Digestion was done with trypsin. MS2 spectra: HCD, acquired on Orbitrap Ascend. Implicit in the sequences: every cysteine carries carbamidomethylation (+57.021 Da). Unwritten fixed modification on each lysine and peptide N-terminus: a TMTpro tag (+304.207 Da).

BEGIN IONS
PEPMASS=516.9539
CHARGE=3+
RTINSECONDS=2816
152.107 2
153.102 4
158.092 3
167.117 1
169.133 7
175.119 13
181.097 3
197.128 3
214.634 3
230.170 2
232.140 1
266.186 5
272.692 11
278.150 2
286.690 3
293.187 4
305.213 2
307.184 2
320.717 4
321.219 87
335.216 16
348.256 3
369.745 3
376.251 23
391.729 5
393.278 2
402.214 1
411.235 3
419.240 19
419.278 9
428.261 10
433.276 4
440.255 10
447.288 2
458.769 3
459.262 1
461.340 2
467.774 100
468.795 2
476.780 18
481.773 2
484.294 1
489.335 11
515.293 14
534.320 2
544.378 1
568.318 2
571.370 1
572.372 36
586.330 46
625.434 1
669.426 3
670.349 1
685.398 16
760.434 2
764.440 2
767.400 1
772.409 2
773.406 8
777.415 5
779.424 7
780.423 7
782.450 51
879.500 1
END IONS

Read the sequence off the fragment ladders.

Since the precursor at m/z 516.9539 has charge 3+, its neutral mass is 1547.840 Da.

The y ions, taken from the C-terminus, build up from water plus a proton (19.018):
y1 175.119: +156.101 = R
y2 232.140: +57.021 = G
y4 428.261: +196.121 = a gap consistent with P + V
y5 515.293: +87.032 = S
y6 586.330: +71.037 = A
y7 685.398: +99.068 = V
y8 782.450: +97.052 = P
y9 879.500: +97.050 = P
MH+ - last y ion: 669.35 = a gap of unknown composition

b-ion series, N-terminus onward, starting at 1.007 (a proton):
b1 376.251: +375.244 = A with the terminal +304.21
b2 489.335: +113.084 = L/I
b3 670.349: +181.014 = T(+79.97)
b4 767.400: +97.051 = P

That gives ALT[Phospho]PPVAS[gap 196.121]GR; these steps do not settle the rest. L is written for L/I.

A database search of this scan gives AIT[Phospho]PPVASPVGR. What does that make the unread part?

196.121 = PV (calculated 196.121)
Total: 1547.840 Da calculated, 1547.840 Da from the precursor.

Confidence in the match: very strong, 99%
Fragment annotation: 158.092 = y_1-NH3, 169.133 = internal-PV-CO, 175.119 = y_1, 197.128 = internal-PV, 214.634 = y_4^2, 232.140 = y_2, 305.213 = intact tag, 348.256 = a_1, 376.251 = b_1, 391.729 = y_8^2, 411.235 = y_4-NH3, 428.261 = y_4, 440.255 = y_9^2, 461.340 = a_2, 481.773 = y_10-H3PO4^2, 484.294 = precursor-H3PO4^3, 489.335 = b_2, 515.293 = y_5, 568.318 = y_6-H2O, 572.372 = b_3-H3PO4, 586.330 = y_6, 669.426 = b_4-H3PO4, 670.349 = b_3, 685.398 = y_7, 764.440 = y_8-H2O, 767.400 = b_4, 782.450 = y_8, 879.500 = y_9